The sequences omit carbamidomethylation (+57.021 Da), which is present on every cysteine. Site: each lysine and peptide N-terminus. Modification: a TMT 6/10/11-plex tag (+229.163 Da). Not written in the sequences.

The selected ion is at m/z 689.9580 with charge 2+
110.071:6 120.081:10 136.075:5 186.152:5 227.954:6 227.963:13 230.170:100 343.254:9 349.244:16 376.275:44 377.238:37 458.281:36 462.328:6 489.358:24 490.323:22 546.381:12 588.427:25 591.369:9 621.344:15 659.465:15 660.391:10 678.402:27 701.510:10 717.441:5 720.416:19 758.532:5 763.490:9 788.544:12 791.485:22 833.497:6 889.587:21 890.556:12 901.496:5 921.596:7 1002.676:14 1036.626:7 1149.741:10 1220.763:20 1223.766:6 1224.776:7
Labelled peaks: y1 376.275, y2 489.358, y3 588.427, y4 701.510, y5 788.544, y6 889.587, y7 1002.676, b1 377.238, b2 490.323, b3 591.369, b4 678.402, b5 791.485, b6 890.556, b4-18 660.391, a1 349.244, a2 462.328, a5 763.490, imm F 120.081, whole tag 230.170
Peptide candidates:
1. FITSIVLK (confidence 99%)
Modifications: only the fixed ones | Chemical formula: C61[13C]8H117N11[15N]2O15 | Theoretical neutral mass: 1377.9001 Da | Error: +1.0 ppm | Matched intensity: 66% | Bond coverage: 7 of 7 | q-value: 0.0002 | Source protein: Probable ubiquitin carboxyl-terminal hydrolase FAF (faf, P55824) | Position in protein: 1436-1443 | Residues whose order the peaks leave open: none

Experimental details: The sample was prepared from Drosophila melanogaster. The proteins had been digested by trypsin. Instrument: Orbitrap Fusion (fragmentation by HCD).